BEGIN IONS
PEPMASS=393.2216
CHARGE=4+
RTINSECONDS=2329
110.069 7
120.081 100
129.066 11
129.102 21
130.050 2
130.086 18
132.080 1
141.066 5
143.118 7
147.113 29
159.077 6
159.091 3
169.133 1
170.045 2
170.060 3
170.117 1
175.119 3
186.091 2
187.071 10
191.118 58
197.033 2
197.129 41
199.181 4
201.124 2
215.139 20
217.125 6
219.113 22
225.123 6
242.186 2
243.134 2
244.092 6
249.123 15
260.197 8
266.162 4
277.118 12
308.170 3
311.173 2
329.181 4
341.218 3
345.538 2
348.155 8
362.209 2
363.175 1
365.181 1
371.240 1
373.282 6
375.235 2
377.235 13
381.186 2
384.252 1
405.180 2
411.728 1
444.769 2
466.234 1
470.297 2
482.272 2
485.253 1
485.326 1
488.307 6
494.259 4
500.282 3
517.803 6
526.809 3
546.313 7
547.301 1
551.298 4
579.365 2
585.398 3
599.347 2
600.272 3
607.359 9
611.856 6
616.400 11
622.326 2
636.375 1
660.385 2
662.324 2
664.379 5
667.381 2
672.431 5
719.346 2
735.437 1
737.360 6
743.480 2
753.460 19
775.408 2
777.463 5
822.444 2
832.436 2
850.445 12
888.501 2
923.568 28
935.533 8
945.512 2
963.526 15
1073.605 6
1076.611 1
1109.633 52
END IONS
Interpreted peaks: 147.11 = y1, 260.20 = y2, 373.28 = y3, 488.31 = y4, 616.40 = y5, 753.46 = y6, 377.24 = y6^2, 923.57 = y8, 526.81 = y9^2, 1109.63 = y10, 611.86 = y11^2, 500.28 = y13^3, 219.11 = b2, 348.16 = b3, 129.10 = y1-H2O, 130.09 = y1-NH3, 242.19 = y2-H2O, 470.30 = y4-H2O, 517.80 = y9-H2O^2, 546.31 = y10-H2O^2, 667.38 = y12-H2O^2, 191.12 = a2, 159.08 = internal GE-CO, 187.07 = internal GE, 215.14 = internal EI-CO, 225.12 = internal EI-H2O, 243.13 = internal EI, 244.09 = internal GEG, 249.12 = internal FE-CO, 266.16 = internal HK, 277.12 = internal FE, 308.17 = internal GIH, 381.19 = internal HKD, 110.07 = imm. H, 120.08 = imm. F
Best hit: AFEIGEGIHKDIIK
Certainty: very strong, 99%
Modified residues: none | Elemental formula: C72H116N18O21 | Calculated mass: 1568.8562 Da | Backbone bonds with an ion: 12 of 13 | From protein: Serine-threonine kinase receptor-associated protein (SMACR_01566, A0A8S8ZWS6) | Precursor neutral mass: 1568.857 Da

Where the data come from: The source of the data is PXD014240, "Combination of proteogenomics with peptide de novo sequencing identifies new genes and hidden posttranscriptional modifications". The sample analysed here came from Sordaria macrospora. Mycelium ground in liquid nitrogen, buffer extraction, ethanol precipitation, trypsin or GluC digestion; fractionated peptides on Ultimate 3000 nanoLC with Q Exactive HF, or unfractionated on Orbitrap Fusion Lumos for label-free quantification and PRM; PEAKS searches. Experimental condition: strain: R19027 (wild type); genotype: wild type; genome: PRJNA391581; material: mycelium; time: 7 days; medium: BMM liquid medium; method: trypsin digestion, pH 8. The peptides result from digestion with trypsin.